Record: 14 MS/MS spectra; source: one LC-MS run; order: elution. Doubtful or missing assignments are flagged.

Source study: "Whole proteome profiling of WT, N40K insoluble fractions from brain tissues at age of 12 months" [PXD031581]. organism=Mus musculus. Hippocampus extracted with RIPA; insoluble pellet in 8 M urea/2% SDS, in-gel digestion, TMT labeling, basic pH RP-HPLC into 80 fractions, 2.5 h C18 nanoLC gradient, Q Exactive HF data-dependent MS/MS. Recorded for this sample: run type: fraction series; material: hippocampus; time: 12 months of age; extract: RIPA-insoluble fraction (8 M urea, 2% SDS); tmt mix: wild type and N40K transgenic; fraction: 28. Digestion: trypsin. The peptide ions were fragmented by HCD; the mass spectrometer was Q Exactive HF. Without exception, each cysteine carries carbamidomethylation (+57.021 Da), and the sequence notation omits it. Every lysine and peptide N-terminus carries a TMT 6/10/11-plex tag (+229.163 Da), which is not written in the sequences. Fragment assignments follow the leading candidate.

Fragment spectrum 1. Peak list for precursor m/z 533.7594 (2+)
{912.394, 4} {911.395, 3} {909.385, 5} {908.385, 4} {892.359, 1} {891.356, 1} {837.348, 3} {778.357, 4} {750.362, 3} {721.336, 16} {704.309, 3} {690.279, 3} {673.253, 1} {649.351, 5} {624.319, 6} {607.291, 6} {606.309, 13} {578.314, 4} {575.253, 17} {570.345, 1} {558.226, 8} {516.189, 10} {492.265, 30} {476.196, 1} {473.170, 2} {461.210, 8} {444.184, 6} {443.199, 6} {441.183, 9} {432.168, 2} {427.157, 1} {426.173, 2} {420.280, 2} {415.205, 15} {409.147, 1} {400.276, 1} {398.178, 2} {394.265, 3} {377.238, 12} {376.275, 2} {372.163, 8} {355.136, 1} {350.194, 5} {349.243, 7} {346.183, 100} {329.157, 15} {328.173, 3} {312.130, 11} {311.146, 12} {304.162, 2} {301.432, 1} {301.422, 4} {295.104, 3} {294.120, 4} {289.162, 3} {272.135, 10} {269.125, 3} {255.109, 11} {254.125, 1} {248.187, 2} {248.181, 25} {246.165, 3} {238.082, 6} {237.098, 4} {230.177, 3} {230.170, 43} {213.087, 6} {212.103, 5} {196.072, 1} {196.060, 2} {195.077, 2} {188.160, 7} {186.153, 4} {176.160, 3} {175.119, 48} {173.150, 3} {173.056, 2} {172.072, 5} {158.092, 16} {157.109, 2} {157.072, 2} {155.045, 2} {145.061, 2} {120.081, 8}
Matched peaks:
imm(F)	120.081
int N(+0.98)G-CO	145.061
y1-H2O	157.109
y1-NH3	158.092
int GN	172.072
int N(+0.98)G	173.056
y1	175.119
tag ion	230.170
y2-NH3	272.135
y2	289.162
y3-H2O	328.173
y3-NH3	329.157
y3	346.183
a1	349.243
b1	377.238
y4-H2O	443.199
y4-NH3	444.184
y4	461.210
b2	492.265
y5-NH3	558.226
y5	575.253
a3	578.314
b3	606.309
y6-NH3	673.253
y6	690.279
b4-NH3	704.309
b4	721.336
a5	750.362
b5	778.357
Call: FDNN(+0.98)GNR (0.99)
Bond coverage: 6 of 6
Neutral mass: 1065.504 Da

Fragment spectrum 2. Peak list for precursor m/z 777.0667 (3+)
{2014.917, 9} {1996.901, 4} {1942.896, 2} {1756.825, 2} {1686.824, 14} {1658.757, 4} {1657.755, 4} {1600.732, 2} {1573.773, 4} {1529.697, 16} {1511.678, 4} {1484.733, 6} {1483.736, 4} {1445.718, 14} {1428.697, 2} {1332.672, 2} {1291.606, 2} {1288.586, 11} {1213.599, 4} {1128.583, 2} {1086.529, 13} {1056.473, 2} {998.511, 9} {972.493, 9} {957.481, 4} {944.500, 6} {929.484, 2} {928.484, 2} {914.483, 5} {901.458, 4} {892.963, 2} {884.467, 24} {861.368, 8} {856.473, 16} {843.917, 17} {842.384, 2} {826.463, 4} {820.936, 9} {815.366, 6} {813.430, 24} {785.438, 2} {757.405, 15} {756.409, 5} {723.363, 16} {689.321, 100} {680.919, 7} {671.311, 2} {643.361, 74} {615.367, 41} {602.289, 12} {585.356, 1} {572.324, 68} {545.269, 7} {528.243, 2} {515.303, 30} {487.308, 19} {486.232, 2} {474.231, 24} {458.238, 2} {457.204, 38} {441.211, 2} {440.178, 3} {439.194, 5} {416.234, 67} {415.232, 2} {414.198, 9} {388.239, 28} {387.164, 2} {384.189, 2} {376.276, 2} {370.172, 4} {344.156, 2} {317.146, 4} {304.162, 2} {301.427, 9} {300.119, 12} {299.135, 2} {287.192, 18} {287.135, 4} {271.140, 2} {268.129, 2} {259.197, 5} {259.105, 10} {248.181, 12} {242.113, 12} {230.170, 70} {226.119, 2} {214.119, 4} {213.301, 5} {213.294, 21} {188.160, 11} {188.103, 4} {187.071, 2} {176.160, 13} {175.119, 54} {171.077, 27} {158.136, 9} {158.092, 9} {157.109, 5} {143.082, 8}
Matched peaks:
int P(+15.99)G-CO	143.082
y1-H2O	157.109
y1-NH3	158.092
int P(+15.99)G	171.077
y1	175.119
int GE	187.071
tag ion	230.170
int GAP(+15.99)	242.113
a1	259.197
y2-NH3	287.135
b1	287.192
int GAP(+15.99)G	299.135
int P(+15.99)GE	300.119
y2	304.162
y3-NH3	344.156
a2	388.239
b2	416.234
y4-NH3	457.204
y4	474.231
a3	487.308
b3	515.303
y5-NH3	528.243
y5	545.269
b4	572.324
int P(+15.99)GGK	585.356
y6	602.289
a5	615.367
b5	643.361
y7-H2O	671.311
y7	689.321
y13 2+	723.363
b6	756.409
int P(+15.99)GGKGD	757.405
a7	785.438
b7	813.430
b14 2+	820.936
y16 2+	843.917
a8	856.473
y9	861.368
b8	884.467
b16 2+	892.963
b17 2+	928.484
y19 2+	957.481
y12	1332.672
y13-NH3	1428.697
y13	1445.718
y15	1573.773
y16	1686.824
Call: GEVGAP(+15.99)GAP(+15.99)GGKGDSGAP(+15.99)GER (0.75)
Neutral mass: 2328.178 Da

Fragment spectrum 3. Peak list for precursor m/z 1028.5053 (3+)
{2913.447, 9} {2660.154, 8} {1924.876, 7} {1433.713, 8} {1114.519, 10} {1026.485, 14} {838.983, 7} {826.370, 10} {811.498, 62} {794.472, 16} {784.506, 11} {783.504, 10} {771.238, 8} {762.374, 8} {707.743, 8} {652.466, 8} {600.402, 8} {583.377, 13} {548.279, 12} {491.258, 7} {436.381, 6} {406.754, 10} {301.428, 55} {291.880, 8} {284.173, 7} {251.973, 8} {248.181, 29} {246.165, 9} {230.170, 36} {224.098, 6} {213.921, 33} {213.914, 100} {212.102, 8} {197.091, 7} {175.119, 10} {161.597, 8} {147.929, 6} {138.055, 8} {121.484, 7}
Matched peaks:
y1	175.119
tag ion	230.170
y5	491.258
b3-NH3	583.377
b3	600.402
y8-CH4SO	762.374
a5	783.504
a5 isotope	784.506
b5-NH3	794.472
b5	811.498
y8	826.370
y10-CH4SO	1026.485
Call: RTLPNPPPEEASTGTQSTYSTM(+15.99)GTASR at M+1 (0.55)
Neutral mass: 3082.494 Da (M+1 peak)

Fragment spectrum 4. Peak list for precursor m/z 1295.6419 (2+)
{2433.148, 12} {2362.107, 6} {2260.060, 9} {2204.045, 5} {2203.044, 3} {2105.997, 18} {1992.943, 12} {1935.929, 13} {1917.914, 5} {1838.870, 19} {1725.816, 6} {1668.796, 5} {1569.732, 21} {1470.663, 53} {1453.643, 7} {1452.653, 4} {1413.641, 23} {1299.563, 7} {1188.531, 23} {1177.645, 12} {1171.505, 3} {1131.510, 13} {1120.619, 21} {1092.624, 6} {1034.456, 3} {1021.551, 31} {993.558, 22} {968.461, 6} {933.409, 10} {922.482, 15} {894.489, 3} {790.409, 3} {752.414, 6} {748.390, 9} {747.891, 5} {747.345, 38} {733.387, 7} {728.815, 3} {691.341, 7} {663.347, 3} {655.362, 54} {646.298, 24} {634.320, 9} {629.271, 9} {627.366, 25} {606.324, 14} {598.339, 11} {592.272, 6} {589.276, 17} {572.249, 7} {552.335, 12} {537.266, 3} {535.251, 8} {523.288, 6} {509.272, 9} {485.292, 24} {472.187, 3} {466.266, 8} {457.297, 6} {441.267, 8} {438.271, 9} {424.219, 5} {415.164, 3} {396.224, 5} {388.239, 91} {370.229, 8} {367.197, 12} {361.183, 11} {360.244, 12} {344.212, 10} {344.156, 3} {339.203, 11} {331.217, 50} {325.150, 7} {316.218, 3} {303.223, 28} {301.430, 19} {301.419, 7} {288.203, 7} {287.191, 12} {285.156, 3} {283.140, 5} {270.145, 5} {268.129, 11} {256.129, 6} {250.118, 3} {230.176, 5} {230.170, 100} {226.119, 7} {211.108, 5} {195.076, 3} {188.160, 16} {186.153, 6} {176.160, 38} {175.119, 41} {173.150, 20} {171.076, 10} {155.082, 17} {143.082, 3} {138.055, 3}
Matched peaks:
int P(+15.99)G-CO	143.082
int GP	155.082
int P(+15.99)G	171.076
y1	175.119
int PP(+15.99)	211.108
int PQ	226.119
tag ion	230.170
int GPT	256.129
int GPP(+15.99)	268.129
int P(+15.99)GV	270.145
int GPQ	283.140
a1	303.223
int GPP(+15.99)G	325.150
b1	331.217
y3-NH3	344.156
a2	360.244
y3	361.183
int PP(+15.99)GV	367.197
b2-H2O	370.229
b2	388.239
int PMGE	415.164
a3	457.297
int PP(+15.99)GVV	466.266
b3	485.292
int PP(+15.99)GVVG	523.288
int PP(+15.99)GPP(+15.99)G	535.251
int P(+15.99)GPP(+15.99)GV	537.266
y5-NH3	572.249
y5	589.276
b4	598.339
a5	627.366
y6-NH3	629.271
y6	646.298
b5	655.362
y7	747.345
b6	752.414
a8	894.489
b8	922.482
y9	933.409
y20 2+	968.461
a9	993.558
b9	1021.551
y10	1034.456
a10	1092.624
b10	1120.619
y11	1131.510
y12-NH3	1171.505
b11	1177.645
y12	1188.531
y13-NH3	1299.563
y14	1413.641
y15-H2O	1452.653
y15-NH3	1453.643
y15	1470.663
y16	1569.732
y17	1668.796
y18	1725.816
y19	1838.870
y20-H2O	1917.914
y20	1935.929
y21	1992.943
y22	2105.997
y23	2203.044
y23 isotope	2204.045
y24	2260.060
Call: TGPP(+15.99)GPP(+15.99)GVVGPQGPTGETGPMGER (0.90)
Bond coverage: 20 of 24
Neutral mass: 2589.269 Da

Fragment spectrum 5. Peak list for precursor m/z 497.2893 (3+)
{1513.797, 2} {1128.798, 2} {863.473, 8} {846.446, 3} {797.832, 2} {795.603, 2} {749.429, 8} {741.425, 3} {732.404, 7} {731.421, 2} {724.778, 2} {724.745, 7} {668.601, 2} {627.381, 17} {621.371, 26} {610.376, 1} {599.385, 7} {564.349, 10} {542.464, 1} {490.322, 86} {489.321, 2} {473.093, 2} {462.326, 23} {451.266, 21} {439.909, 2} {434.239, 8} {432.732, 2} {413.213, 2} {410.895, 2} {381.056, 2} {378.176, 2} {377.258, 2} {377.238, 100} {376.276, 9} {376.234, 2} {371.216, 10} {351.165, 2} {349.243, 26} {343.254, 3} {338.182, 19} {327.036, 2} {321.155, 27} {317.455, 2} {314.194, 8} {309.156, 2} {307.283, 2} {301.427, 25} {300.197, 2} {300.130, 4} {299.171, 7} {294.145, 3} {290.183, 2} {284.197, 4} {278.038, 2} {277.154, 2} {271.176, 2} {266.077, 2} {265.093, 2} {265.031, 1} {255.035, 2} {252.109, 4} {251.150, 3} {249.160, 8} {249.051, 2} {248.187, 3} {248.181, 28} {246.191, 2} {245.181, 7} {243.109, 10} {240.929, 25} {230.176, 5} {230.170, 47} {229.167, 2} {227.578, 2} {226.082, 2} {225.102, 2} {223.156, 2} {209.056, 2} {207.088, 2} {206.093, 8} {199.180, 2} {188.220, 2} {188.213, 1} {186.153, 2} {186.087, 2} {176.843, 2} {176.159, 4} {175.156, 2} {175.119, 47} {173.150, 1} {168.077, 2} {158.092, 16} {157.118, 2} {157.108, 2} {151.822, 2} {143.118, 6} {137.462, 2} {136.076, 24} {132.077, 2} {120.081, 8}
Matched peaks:
imm(F)	120.081
imm(Y)	136.076
y1-H2O	157.108
y1-NH3	158.092
y1	175.119
int QG	186.087
int LH-CO	223.156
tag ion	230.170
int NQ	243.109
int IY-CO	249.160
int LH	251.150
int HN	252.109
int IY	277.154
int GII	284.197
int QGI	299.171
int NQG	300.130
b3 2+	314.194
y2-NH3	321.155
y2	338.182
a1	349.243
b4 2+	371.216
b1	377.238
int NQGI	413.213
y3-NH3	434.239
y3	451.266
a2	462.326
b2	490.322
y4	564.349
a3	599.385
y5	621.371
b3	627.381
y6-NH3	732.404
b4	741.425
y6	749.429
y7-NH3	846.446
y7	863.473
Call: FLHNQGIIYR (0.99)
Bond coverage: 9 of 9
Neutral mass: 1488.846 Da

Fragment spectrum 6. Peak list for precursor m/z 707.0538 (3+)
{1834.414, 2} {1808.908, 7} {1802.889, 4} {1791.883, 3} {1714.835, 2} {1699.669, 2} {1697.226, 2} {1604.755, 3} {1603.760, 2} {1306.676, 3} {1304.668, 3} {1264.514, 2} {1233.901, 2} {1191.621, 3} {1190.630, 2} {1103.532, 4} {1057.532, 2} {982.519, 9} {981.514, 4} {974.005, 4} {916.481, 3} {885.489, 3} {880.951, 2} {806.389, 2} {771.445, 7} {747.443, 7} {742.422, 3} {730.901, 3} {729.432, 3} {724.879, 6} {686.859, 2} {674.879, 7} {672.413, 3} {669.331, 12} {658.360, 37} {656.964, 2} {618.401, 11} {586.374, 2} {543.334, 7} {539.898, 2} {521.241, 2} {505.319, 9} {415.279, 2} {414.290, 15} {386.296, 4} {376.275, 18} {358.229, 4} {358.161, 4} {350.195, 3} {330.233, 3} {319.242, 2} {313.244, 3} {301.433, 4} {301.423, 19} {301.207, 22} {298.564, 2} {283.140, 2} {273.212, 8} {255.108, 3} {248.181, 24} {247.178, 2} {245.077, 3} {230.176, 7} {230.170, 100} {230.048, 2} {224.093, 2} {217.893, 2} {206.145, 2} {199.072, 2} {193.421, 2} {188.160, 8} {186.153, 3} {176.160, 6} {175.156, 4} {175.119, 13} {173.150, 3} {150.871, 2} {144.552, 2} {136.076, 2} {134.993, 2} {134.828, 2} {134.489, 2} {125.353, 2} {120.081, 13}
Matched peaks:
tag ion	230.170
a1	273.212
b1	301.207
int IED	358.161
y1	376.275
a2	386.296
b2	414.290
y2	505.319
b3	543.334
y3	618.401
b4	658.360
y4-H2O	729.432
y10 2+	730.901
y4	747.443
b5	771.445
b6	885.489
Call: AIEDLNQSRDELEK at M+1 (0.99)
Bond coverage: 10 of 13
Neutral mass: 2118.140 Da (M+1 peak)

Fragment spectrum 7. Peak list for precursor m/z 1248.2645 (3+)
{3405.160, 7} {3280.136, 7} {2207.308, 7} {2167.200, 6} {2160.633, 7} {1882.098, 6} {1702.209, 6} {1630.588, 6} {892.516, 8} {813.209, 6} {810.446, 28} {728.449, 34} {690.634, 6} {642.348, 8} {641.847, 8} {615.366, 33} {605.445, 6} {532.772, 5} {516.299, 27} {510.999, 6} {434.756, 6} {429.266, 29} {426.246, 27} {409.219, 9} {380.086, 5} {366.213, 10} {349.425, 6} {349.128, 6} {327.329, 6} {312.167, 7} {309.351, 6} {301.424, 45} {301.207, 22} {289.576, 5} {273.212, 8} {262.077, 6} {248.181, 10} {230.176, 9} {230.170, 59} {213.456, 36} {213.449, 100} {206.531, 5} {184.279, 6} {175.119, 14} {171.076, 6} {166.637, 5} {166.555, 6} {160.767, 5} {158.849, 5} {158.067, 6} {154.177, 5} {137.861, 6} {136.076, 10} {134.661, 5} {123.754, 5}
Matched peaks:
imm(Y)	136.076
y1	175.119
tag ion	230.170
a1	273.212
b1	301.207
y3-NH3	312.167
y4-NH3	409.219
y4	426.246
b2	429.266
b3	516.299
b4	615.366
y13 2+	641.847
y13 2+ isotope	642.348
b5	728.449
y8	810.446
Call: AQSVLYQSDLDESESCTAEDGATSRPLSSPPGR at M+3 (0.90)
Bond coverage: 9 of 32
Neutral mass: 3741.772 Da (M+3 peak)

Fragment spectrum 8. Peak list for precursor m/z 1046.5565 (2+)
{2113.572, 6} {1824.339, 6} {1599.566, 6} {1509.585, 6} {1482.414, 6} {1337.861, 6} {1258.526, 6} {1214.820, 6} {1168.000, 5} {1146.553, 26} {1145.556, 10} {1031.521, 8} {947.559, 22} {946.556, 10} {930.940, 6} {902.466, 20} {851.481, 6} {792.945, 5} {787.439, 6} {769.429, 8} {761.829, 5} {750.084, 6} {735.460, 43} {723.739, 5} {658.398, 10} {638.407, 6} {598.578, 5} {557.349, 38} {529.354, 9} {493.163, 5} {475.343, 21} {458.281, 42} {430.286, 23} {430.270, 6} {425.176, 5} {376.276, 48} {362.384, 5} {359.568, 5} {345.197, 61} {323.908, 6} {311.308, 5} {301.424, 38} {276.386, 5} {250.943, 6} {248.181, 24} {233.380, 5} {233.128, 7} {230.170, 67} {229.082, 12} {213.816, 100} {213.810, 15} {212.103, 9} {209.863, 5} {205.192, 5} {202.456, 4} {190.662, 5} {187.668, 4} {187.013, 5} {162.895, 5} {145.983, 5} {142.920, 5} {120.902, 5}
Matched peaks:
int PN	212.103
tag ion	230.170
b1	345.197
y1	376.276
a2	430.286
b2	458.281
y2	475.343
a3	529.354
b3	557.349
y3	638.407
b4	658.398
y4	735.460
b5-H2O	769.429
b5	787.439
b6	902.466
y6	946.556
y6 isotope	947.559
b9	1145.556
b9 isotope	1146.553
Call: DLVTEDGADPNPYVK at M+1 (0.99)
Bond coverage: 11 of 14
Neutral mass: 2091.098 Da (M+1 peak)

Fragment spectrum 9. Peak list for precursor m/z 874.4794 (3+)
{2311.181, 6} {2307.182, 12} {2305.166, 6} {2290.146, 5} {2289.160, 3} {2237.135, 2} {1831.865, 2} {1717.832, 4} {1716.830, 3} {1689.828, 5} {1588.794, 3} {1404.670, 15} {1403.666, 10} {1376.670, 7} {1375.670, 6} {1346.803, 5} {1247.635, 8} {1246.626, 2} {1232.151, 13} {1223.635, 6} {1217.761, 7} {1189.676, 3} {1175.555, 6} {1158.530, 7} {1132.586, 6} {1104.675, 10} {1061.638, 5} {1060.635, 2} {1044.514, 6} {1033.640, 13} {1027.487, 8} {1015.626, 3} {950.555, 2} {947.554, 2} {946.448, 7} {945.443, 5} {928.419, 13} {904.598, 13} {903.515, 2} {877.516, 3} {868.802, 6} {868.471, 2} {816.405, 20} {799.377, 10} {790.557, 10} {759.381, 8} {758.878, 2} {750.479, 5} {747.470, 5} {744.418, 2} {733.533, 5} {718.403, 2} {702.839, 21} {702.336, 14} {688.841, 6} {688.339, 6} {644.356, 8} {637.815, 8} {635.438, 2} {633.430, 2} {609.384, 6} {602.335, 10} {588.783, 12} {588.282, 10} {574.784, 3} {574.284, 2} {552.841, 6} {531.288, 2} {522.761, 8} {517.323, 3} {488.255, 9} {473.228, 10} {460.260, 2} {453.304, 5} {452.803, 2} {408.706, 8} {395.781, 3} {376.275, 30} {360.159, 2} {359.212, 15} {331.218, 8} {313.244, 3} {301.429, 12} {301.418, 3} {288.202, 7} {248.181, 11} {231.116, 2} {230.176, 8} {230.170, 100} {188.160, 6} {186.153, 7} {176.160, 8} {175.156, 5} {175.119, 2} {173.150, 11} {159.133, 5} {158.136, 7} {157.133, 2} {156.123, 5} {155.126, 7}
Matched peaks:
tag ion	230.170
int VM	231.116
a1	331.218
b1	359.212
int EVM	360.159
y1	376.275
y3 2+	395.781
b5 2+	408.706
y4 2+	452.803
y4 2+ isotope	453.304
a2	460.260
b6 2+	473.228
b2	488.255
y5 2+	517.323
b7 2+	522.761
y6 2+	552.841
b8 2+	588.282
b8 2+ isotope	588.783
y7 2+	609.384
b9 2+	637.815
b3	644.356
b10 2+	702.336
b10 2+ isotope	702.839
y2	733.533
b11 2+	758.878
b11 2+ isotope	759.381
y3	790.557
b5-NH3	799.377
b5	816.405
prec-NH3 3+	868.471
prec-NH3 3+ isotope	868.802
y4	904.598
b6-NH3	928.419
b6	945.443
b6 isotope	946.448
y5-H2O	1015.626
b7-NH3	1027.487
y5	1033.640
b7	1044.514
y6	1104.675
b8-NH3	1158.530
b8	1175.555
y7	1217.761
y8	1346.803
a10	1375.670
a10 isotope	1376.670
b10	1403.666
b10 isotope	1404.670
b13	1716.830
b13 isotope	1717.832
Call: EERGDEVMVELAENGKK at M+1 (0.99)
Bond coverage: 15 of 16
Neutral mass: 2620.416 Da (M+1 peak)

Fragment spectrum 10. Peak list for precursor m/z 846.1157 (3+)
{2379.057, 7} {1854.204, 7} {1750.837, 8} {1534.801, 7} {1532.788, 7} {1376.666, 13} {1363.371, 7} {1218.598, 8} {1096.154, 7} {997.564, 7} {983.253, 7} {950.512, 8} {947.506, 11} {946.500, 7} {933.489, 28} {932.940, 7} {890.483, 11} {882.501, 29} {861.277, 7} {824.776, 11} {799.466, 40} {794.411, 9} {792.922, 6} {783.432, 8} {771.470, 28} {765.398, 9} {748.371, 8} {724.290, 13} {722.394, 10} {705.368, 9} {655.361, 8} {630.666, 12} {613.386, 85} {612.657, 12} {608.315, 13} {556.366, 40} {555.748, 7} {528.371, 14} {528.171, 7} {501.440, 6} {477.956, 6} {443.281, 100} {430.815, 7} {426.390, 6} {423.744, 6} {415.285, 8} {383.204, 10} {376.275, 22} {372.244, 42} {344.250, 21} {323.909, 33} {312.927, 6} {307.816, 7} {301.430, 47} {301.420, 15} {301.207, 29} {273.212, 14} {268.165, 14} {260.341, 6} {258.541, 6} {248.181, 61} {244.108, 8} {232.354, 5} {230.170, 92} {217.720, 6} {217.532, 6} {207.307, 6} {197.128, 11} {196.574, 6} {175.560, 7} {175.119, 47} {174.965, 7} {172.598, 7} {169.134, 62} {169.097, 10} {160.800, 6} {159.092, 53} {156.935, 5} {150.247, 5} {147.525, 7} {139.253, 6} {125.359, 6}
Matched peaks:
imm(W)	159.092
int PA	169.097
int PV-CO	169.134
y1	175.119
int PV	197.128
tag ion	230.170
int GW	244.108
int PVA	268.165
a1	273.212
b1	301.207
a2	344.250
b2	372.244
y6-NH3 2+	383.204
a3	415.285
b3	443.281
a4	528.371
b4	556.366
int PPRQE	608.315
b5	613.386
y6-NH3	765.398
a6	771.470
b6	799.466
b7-CH4SO	882.501
y8-NH3	933.489
b7	946.500
b7 isotope	947.506
y8	950.512
y11-NH3	1218.598
y13-NH3	1376.666
Call: AAAIGWM(+15.99)PVASGPMPAPPRQER at M+1 (0.90)
Bond coverage: 9 of 21
Neutral mass: 2535.325 Da (M+1 peak)

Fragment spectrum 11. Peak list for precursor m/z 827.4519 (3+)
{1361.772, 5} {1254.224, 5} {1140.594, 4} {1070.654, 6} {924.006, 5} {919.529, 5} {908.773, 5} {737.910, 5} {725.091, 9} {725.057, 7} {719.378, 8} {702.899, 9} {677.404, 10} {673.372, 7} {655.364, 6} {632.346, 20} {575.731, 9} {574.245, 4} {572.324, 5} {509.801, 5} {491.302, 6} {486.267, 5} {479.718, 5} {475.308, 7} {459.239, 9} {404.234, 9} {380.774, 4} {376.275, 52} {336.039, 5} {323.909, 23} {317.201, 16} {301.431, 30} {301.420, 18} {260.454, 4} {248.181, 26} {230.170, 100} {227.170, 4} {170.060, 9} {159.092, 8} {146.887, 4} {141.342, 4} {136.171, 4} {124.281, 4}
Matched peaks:
tag ion	230.170
b1	317.201
y1	376.275
b2	404.234
a3	475.308
int RVTE	486.267
y2	491.302
b4	632.346
y4	677.404
y10 2+	702.899
b5	719.378
y6	919.529
Call: SSVESLQN(+0.98)RVTELESVDK at M+1 (0.45); else SSVESLQNRVTELESVDK at M+2 (0.40); else SSVESLQ(+0.98)NRVTELESVDK at M+1 (0.05)
Neutral mass: 2479.334 Da (M+1 peak)

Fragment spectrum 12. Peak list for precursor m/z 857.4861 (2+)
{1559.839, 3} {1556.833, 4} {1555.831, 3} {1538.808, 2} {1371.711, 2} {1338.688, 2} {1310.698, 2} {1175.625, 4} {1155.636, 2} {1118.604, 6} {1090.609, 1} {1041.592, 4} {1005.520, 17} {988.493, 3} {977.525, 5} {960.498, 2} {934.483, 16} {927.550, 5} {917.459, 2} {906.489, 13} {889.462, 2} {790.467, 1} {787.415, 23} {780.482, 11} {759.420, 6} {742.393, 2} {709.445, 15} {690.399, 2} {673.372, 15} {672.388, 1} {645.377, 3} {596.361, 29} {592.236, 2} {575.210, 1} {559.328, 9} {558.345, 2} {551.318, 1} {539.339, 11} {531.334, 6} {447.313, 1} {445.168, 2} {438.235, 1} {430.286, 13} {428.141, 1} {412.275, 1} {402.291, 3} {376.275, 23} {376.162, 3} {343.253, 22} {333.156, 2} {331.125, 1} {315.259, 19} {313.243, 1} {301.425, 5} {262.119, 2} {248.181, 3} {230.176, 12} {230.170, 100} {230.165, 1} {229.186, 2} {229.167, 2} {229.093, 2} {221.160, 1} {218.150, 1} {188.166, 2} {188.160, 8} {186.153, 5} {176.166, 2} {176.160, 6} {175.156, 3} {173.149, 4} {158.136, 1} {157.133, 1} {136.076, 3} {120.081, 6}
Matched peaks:
imm(F)	120.081
imm(Y)	136.076
int NN	229.093
tag ion	230.170
int NF	262.119
a1	315.259
int SQ(+0.98)N	331.125
int NFA	333.156
b1	343.253
int NNF	376.162
y1	376.275
a2	402.291
b2-H2O	412.275
b2	430.286
int SQ(+0.98)NN	445.168
a3	531.334
y2	539.339
b3	559.328
y3	596.361
a4	645.377
b4	673.372
y4	709.445
a5	759.420
y5	780.482
b5	787.415
a6	906.489
b6-NH3	917.459
y6	927.550
b6	934.483
a7	977.525
b7-NH3	988.493
b7	1005.520
y7	1041.592
a8	1090.609
b8	1118.604
y8	1155.636
b9	1175.625
a10	1310.698
b10	1338.688
y10	1371.711
Call: LSQ(+0.98)NNFALGYK (0.90); else LSQN(+0.98)NFALGYK (0.10)
Bond coverage: 10 of 10
Neutral mass: 1712.958 Da

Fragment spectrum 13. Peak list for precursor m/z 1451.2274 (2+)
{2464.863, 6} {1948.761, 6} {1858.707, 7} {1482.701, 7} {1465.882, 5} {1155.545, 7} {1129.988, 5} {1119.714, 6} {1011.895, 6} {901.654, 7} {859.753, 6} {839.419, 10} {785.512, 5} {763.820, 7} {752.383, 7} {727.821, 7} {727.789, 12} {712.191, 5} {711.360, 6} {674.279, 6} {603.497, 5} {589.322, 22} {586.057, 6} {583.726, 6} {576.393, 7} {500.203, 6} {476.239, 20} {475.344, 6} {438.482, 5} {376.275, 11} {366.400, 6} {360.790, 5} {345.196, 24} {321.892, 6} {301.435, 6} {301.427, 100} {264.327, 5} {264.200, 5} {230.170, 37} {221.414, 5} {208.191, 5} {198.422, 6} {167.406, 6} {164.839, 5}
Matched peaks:
tag ion	230.170
b1	345.196
y1	376.275
y2	475.344
b2	476.239
y3	576.393
b3	589.322
b4	752.383
b5	839.419
Call: DMLYSAQDQAPSVEVTDEDTVK at M+2 (0.90)
Bond coverage: 8 of 21
Neutral mass: 2900.440 Da (M+2 peak)

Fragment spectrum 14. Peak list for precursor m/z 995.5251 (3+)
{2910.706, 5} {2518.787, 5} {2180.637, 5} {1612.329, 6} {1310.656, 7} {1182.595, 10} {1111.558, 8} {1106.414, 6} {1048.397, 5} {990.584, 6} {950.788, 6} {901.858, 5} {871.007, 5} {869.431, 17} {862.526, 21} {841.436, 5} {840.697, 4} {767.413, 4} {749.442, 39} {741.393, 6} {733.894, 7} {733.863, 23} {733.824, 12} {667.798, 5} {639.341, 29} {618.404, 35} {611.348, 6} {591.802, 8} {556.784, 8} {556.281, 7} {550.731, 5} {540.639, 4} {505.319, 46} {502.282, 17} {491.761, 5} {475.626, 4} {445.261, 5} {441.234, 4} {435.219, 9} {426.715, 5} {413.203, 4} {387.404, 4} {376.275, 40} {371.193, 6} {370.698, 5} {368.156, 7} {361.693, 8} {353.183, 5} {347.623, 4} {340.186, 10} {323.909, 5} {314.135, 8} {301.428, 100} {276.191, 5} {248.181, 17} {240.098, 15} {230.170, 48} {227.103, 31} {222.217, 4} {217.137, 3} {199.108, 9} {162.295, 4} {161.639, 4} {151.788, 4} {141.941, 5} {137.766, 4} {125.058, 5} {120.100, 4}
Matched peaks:
int PE-CO	199.108
int PE	227.103
tag ion	230.170
int SPE	314.135
int PEL	340.186
int LEQ-H2O	353.183
b5-H2O 2+	361.693
int HTE	368.156
b5 2+	370.698
int LEQ	371.193
y1	376.275
b6 2+	435.219
b2	445.261
b7 2+	491.761
b3	502.282
y2	505.319
b8 2+	556.281
b8 2+ isotope	556.784
b9 2+	591.802
a4	611.348
y3	618.404
b4	639.341
y4	749.442
a6	841.436
y5	862.526
b6	869.431
y6	990.584
b8	1111.558
b9	1182.595
b10	1310.656
Call: TNGHTELEAQSPELEQQLMIEK at M+1 (0.98)
Bond coverage: 15 of 21
Neutral mass: 2983.553 Da (M+1 peak)